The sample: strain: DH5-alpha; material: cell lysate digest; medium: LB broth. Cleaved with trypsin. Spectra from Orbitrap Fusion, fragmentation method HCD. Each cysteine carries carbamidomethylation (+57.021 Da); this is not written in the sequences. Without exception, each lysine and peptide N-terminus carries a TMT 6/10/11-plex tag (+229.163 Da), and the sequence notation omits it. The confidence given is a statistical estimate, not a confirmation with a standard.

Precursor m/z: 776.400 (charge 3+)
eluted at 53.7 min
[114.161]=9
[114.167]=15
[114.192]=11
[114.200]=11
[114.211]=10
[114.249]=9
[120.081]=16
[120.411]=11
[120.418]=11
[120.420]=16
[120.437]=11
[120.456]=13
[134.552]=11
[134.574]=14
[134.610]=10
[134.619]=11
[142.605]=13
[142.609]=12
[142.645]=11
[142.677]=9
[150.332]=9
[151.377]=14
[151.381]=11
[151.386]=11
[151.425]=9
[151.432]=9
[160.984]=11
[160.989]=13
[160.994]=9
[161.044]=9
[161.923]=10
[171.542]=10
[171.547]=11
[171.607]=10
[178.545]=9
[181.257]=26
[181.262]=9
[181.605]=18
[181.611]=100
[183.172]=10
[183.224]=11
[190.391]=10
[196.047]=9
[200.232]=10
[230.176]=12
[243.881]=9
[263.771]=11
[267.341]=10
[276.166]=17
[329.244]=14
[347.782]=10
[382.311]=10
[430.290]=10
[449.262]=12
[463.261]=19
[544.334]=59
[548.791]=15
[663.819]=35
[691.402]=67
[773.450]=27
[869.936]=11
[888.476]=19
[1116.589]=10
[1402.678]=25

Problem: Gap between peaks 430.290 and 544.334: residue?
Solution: The observed gap, 114.044, agrees with the residue mass of asparagine (N), 114.043.

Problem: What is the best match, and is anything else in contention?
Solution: VTNFPHGNDDIDIALAETR (confidence 99%)

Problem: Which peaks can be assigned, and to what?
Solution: 691.402: b4, 544.334: b3, 663.819: b10++, 773.450: y7, 1402.678: y13, 463.261: b6++, 888.476: y8, 276.166: y2, 120.081: immonium F, 548.791: b8++, 329.244: b1, 869.936: b14++, 1116.589: y10, 430.290: b2

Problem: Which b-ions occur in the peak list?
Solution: b1, b2, b3, b4, b6, b8, b10 and b14.

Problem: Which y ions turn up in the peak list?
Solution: y2, y7, y8, y10 and y13.